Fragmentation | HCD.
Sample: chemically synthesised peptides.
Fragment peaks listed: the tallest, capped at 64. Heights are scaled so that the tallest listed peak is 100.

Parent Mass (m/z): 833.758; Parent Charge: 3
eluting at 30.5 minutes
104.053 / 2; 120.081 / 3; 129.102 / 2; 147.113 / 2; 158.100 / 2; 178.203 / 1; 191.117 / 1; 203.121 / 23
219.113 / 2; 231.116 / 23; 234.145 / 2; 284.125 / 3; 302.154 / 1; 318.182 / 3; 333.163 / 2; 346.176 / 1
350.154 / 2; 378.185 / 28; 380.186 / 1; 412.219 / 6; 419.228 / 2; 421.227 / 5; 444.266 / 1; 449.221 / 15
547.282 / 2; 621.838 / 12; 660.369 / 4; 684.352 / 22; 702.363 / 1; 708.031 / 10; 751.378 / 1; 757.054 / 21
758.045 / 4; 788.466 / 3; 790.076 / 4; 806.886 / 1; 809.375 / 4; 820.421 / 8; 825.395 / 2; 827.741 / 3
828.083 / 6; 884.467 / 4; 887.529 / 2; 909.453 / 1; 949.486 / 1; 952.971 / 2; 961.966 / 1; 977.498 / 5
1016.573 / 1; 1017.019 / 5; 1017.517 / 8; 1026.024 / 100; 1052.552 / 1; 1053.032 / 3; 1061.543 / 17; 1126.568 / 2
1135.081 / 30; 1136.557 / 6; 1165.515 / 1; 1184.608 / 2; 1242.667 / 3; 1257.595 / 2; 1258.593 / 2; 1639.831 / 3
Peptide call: MVFAPGEKPGNEPEEVKLQNASK [high, 99%]
Modified residues: none
Chemical formula: C109H175N29O36S
Theoretical neutral mass: 2498.2475 Da
Bonds covered: 16 of 22
Fragment ions: 104.053 = imm(M) | 120.081 = imm(F) | 129.102 = y(1)-18 | 147.113 = y(1) | 191.117 = internal-FA-28 | 203.121 = a(2) | 219.113 = internal-FA | 231.116 = b(2) | 234.145 = y(2) | 284.125 = internal-PGE | 318.182 = internal-VFA | 378.185 = b(3) | 412.219 = internal-PGEK | 419.228 = y(4) | 421.227 = a(4) | 444.266 = y(8)(2+) | 449.221 = b(4) | 547.282 = y(5) | 621.838 = y(11)(2+) | 660.369 = y(6) | 708.031 = y(20)(3+) | 757.054 = y(21)(3+) | 788.466 = y(7) | 790.076 = y(22)(3+) | 820.421 = y(15)(2+) | 828.083 = prec-17(3+) | 884.467 = y(16)(2+) | 887.529 = y(8) | 977.498 = y(18)(2+) | 1016.573 = y(9) | 1017.019 = y(19)-18(2+) | 1017.517 = y(19)-17(2+) | 1026.024 = y(19)(2+) | 1053.032 = y(20)-17(2+) | 1061.543 = y(20)(2+) | 1126.568 = y(21)-17(2+) | 1135.081 = y(21)(2+) | 1184.608 = y(22)(2+) | 1242.667 = y(11) | 1257.595 = b(12) | 1258.593 = b(12)+i | 1639.831 = y(15)